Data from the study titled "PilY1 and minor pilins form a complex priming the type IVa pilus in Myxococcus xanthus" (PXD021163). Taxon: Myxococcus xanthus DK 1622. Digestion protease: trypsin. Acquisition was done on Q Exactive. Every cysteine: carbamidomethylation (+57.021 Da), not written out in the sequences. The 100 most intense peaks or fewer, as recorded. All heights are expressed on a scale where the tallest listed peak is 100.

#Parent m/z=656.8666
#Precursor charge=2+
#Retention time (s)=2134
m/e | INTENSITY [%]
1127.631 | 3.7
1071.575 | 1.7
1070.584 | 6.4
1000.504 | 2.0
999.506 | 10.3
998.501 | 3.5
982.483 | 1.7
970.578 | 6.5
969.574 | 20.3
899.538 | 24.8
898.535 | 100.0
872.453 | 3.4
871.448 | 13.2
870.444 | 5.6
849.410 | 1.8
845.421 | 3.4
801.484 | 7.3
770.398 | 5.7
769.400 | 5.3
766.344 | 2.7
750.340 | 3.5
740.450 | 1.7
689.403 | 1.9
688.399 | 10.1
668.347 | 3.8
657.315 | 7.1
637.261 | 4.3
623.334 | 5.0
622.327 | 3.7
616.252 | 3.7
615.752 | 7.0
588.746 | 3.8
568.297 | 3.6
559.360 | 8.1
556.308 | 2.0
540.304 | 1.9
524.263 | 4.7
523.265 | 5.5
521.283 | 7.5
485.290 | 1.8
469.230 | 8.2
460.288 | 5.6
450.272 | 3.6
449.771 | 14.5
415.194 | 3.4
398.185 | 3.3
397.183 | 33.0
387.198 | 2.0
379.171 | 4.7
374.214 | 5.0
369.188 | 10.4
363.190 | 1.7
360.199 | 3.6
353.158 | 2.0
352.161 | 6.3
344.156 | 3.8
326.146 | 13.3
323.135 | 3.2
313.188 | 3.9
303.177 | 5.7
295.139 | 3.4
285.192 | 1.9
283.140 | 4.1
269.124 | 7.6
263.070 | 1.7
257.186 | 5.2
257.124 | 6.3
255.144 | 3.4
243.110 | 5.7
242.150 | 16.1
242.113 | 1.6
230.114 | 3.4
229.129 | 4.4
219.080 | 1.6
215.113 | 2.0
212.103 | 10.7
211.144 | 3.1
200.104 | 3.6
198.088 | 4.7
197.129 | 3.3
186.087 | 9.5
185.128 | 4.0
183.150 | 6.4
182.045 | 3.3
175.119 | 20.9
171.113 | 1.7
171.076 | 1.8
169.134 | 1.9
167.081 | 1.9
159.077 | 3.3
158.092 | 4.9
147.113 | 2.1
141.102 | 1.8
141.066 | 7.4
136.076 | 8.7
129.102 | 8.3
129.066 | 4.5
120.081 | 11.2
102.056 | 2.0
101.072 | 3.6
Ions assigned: y1 +R 175.119, y4 +TAL 460.288, y5 +V 559.360, y6 +E 688.399, y7 +L 801.484, y8 +P 898.535, y8++ 449.771, y9 +A 969.574, y9++ 485.290, b3 +GGA 186.087, b4 +G 243.110, b5 +T 344.156, b6 +A 415.194, b5-H2O 326.146, b6-H2O 397.183, a3 158.092, a4 215.113, a6 387.198, int GA-CO 101.072, int GA 129.066, int GT-H2O 141.066, int GT 159.077, int PL-CO 183.150, int AL 185.128, int PL 211.144, int AGT-H2O 212.103, int AGT 230.114, int PLEVT 540.304, immonium E 102.056, b6-H2O M+1 398.185, y8++ M+1 450.272, y6 M+1 689.403, y8 M+1 899.538, y9 M+1 970.578
Peptide candidates:
* GGAGTAPLEVTALR (almost certain)
PTMs: none
Elemental formula: C56H97N17O19
Monoisotopic mass: 1311.7147 Da
Matched intensity: 54%
Taxon: Myxococcus xanthus
Measured neutral mass: 1311.719 Da